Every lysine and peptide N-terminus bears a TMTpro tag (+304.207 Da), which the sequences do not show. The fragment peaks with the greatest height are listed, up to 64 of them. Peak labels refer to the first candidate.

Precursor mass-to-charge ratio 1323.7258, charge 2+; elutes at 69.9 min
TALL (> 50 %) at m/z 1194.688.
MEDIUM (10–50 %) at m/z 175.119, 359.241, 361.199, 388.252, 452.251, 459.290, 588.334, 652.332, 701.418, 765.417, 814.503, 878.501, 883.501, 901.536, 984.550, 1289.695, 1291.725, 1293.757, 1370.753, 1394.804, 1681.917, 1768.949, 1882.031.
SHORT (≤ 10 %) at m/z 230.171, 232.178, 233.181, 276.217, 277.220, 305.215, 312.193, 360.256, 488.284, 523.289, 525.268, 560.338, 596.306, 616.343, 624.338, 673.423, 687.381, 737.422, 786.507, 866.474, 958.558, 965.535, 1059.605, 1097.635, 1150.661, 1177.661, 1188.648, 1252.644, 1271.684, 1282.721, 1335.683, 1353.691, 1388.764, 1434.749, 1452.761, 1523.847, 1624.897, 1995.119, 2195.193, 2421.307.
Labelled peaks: 175.119 = y1 +R | 359.241 = y3 +AL | 488.284 = y4 +E | 616.343 = y5 +Q | 687.381 = y6 +A | 883.501 = y8 +PV | 984.550 = y9 +T | 1097.635 = y10 +L | 1194.688 = y11 +P | 1293.757 = y12 +V | 1394.804 = y13 +T | 1523.847 = y14 +E | 1624.897 = y15 +T | 1681.917 = y16 +G | 1768.949 = y17 +S | 1882.031 = y18 +L | 1995.119 = y19 +I | 2195.193 = y21 +AE | 452.251 = b1 +M(+15.99) | 523.289 = b2 +A | 652.332 = b3 +E | 765.417 = b4 +I | 878.501 = b5 +L | 965.535 = b6 +S | 1252.644 = b9 +GTE | 1353.691 = b10 +T | 1452.761 = b11 +V | 866.474 = y8-17 | 1177.661 = y11-17 | 459.290 = b2-64 | 588.334 = b3-64 | 701.418 = b4-64 | 814.503 = b5-64 | 901.536 = b6-64 | 958.558 = b7-64 | 1059.605 = b8-64 | 1188.648 = b9-64 | 1289.695 = b10-64 | 1335.683 = b10-18 | 1388.764 = b11-64 | 1434.749 = b11-18 | 624.338 = a3 | 737.422 = a4 | 1291.725 = p-64(2+) | 312.193 = PLT internal | 525.268 = PVAQE internal | 596.306 = PVAQEA internal | 305.215 = cleaved tag
Peptide call: M(+15.99)AEILSGTETVPLTPVAQEALR (confident, 99%)
Modifications: oxidation on M1; Intensity explained: 85%; Backbone bonds with an ion: 19 of 21; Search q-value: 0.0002; Protein: Titin (Ttn, A2ASS6); Location: 33703-33724; Taxon: Mus musculus; Neutral mass: 2645.437 Da; Order taken from the database: P15-V16, A20-L21

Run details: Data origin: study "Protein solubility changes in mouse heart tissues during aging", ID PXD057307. Species sampled: Mus musculus. The sample: material: heart tissue; fraction: 31. Proteolysis was carried out with trypsin. Precursors were fragmented using HCD; instrument: Q Exactive HF.